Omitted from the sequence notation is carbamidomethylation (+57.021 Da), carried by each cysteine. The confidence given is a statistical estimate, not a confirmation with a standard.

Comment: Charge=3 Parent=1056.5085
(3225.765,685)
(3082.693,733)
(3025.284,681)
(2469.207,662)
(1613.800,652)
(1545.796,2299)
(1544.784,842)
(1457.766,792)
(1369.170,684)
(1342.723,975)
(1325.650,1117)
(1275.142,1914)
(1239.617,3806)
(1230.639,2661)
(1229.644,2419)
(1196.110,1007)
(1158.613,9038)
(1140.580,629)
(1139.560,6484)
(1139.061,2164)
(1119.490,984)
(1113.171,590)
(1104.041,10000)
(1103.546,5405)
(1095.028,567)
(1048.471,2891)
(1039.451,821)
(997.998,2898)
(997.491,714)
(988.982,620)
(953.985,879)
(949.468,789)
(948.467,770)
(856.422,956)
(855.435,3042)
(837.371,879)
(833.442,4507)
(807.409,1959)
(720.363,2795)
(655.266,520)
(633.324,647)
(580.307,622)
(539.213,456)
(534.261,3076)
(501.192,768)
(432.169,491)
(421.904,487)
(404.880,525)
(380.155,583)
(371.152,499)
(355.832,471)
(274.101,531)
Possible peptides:
1. GESGTSTASLAPDSPQHSDLAPLDLSVGGASSR: very high, 99%
Mods: none
Molecular formula: C130H211N39O53
Calculated mass: 3166.5014 Da
Explained intensity: 57%
Bond coverage: 16 of 32
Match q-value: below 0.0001
Taxon: Mus musculus
Precursor neutral mass: 3166.504 Da
Peak assignments:
  274.101 b3
  371.152 internal APDS
  432.169 b5
  501.192 b6-H2O
  534.261 y6
  633.324 y7
  720.363 y8
  833.442 y9
  948.467 y10
  949.468 y10 13C
  953.985 y19++
  988.982 y20-NH3++
  997.491 y20++
  1095.028 y22-NH3++
  1103.546 y22++
  1104.041 y22++ 13C
  1139.061 y23++
  1140.580 y12-H2O
  1158.613 y12
  1229.644 y13
  1230.639 y13 13C
  1342.723 y14
  1457.766 y15
  1544.784 y16

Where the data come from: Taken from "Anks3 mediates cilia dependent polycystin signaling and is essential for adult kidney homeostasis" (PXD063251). Sample organism: Mus musculus. Experimental condition: strain: Pkd1 flox/flox; Pax8rtTA; TetOCre; material: primary kidney cell culture; extract: anti-Anks3 immunoprecipitate, 75 kDa gel band. Digestion: trypsin. MS instrument: Q Exactive Plus.